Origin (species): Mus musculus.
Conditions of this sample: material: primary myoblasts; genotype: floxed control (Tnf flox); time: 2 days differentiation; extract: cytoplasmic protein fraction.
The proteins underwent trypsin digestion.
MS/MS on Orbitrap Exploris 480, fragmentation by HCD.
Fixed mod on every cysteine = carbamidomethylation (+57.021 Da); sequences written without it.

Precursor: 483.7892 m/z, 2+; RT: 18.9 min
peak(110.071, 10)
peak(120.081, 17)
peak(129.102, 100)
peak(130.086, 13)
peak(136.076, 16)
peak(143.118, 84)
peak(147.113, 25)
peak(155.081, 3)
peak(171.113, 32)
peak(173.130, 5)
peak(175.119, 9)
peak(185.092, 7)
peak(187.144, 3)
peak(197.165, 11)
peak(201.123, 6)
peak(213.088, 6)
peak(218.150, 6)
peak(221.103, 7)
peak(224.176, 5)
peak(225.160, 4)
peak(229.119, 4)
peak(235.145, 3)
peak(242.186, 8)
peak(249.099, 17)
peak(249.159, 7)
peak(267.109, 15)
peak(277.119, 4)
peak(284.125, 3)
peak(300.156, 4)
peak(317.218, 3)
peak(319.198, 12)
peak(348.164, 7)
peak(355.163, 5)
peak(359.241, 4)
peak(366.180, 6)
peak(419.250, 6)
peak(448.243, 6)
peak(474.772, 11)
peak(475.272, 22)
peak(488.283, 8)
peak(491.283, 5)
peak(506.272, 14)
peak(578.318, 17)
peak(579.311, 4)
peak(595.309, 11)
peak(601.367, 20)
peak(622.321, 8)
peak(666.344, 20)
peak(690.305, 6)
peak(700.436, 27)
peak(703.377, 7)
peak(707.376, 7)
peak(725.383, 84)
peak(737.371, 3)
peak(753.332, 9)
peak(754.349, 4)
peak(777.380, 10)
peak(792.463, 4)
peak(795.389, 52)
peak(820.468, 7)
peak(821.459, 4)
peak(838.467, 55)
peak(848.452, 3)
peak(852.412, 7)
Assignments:
- y1, 147.113
- y3, 317.218
- y5, 491.283
- y6, 578.318
- y7, 725.383
- y8, 838.467
- b2, 242.186
- b7, 707.376
- y1-18, 129.102
- y1-17, 130.086
- b2-18, 224.176
- b2-17, 225.160
- prec-17(2+), 475.272
- F immonium, 120.081
Possible peptides: {"KLFSSSGLK": "90%"}
Modifications: none | Calculated monoisotopic mass: 965.5546 Da | Precursor mass error: +9.6 ppm | Intensity explained: 40% | Bond coverage: 7 of 8 | Protein: A-kinase anchor protein 12 (Akap12, Q9WTQ5) | Protein's organism: Mus musculus | Residues whose order the peaks leave open: none
Looks chimeric with: EHVIEALR (2+, m/z 483.77): y1 175.119, b2 267.109, y3 359.241, b3 366.180, y4 488.283, y5 601.367, y6 700.436